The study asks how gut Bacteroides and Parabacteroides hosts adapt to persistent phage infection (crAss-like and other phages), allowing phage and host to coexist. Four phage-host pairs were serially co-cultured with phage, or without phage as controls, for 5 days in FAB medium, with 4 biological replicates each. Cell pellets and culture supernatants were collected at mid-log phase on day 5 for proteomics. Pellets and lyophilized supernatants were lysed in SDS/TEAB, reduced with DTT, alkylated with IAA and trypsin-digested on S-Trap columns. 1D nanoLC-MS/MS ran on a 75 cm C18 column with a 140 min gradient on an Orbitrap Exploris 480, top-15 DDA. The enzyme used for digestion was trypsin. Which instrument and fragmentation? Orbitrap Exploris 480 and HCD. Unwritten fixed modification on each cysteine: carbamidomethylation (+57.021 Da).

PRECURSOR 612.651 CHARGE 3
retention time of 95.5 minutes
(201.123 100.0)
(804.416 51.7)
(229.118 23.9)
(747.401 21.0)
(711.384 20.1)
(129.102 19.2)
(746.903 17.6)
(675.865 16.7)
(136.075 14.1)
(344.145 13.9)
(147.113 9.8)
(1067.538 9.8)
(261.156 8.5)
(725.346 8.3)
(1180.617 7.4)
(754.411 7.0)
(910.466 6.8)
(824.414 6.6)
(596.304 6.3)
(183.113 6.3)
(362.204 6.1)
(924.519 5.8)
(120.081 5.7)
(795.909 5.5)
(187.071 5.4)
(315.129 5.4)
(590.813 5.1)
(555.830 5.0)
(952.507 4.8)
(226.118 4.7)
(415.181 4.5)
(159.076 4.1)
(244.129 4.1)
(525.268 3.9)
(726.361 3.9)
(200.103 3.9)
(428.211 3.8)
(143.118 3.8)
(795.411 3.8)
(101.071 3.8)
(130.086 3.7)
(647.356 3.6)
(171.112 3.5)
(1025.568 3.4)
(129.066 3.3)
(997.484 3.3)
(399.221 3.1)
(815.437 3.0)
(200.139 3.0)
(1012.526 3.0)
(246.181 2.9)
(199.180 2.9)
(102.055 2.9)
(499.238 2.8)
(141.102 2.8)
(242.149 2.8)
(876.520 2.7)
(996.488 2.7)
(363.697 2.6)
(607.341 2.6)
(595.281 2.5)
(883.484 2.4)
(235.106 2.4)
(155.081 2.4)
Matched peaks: y1 at 147.113, y2 at 261.156, y3 at 362.204, y4 at 525.268, y5 at 596.304, y6 at 725.346, y7 at 824.414, y8 at 952.507, y9 at 1067.538, y10 at 1180.617, y10²⁺ at 590.813, y11²⁺ at 647.356, y12²⁺ at 675.865, y13²⁺ at 711.384, y14²⁺ at 746.903, y15²⁺ at 804.416, b2 at 229.118, b3 at 344.145, b4 at 415.181, b10 at 1012.526, y1-H2O at 129.102, y1-NH3 at 130.086, y2-NH3 at 244.129, y15-H2O²⁺ at 795.411, y15-NH3²⁺ at 795.909, a2 at 201.123, internal AG-CO at 101.071, internal AG at 129.066, internal GL-CO at 143.118, internal DA-CO at 159.076, internal GL at 171.112, internal DA at 187.071, internal AAG at 200.103, internal AY at 235.106, internal AGL at 242.149, internal DAAG at 315.129, internal GLLD at 399.221, Imm-E at 102.055, Imm-Y at 136.075, y14²⁺ 13C at 747.401
Top hit: DLDAAGLLDKVEAYTNK
Certainty: near certain
Modified residues: none | Formula: C80H130N20O29 | Theoretical neutral mass: 1834.9313 Da | Matched intensity: 83% | Cleavages seen: 15 of 16 | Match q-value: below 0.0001 | Taxon: Bacteroides intestinalis | Order taken from the database: D1-L2